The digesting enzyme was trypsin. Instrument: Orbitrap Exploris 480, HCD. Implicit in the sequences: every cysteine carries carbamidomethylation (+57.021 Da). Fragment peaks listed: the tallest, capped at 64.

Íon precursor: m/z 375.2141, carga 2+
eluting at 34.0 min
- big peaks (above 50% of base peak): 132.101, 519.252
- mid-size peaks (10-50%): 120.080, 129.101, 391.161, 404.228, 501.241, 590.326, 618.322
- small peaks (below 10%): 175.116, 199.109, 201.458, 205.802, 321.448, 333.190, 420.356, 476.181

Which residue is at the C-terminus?
Leucine or isoleucine, L/I.

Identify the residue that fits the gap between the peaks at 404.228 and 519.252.
Between the peaks lies a gap of 115.024, matching aspartate (D), for which the residue mass is 115.027.

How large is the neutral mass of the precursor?
748.414 Da, calculated as (m/z − 1.00728) × 2.

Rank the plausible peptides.
KGFADVL (prob. 99%)

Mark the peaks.
imm. F 120.080
y1 132.101
b3 333.190
int. GFAD 391.161
b4 404.228
b5-H2O 501.241
b5 519.252
a6 590.326
b6 618.322

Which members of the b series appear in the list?
b3, b4, b5 and b6.

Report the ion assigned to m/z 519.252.
You are looking at b5 at m/z 519.252, which corresponds to the first 5 residues (KGFAD), charge 1+.

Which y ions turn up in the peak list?
y1.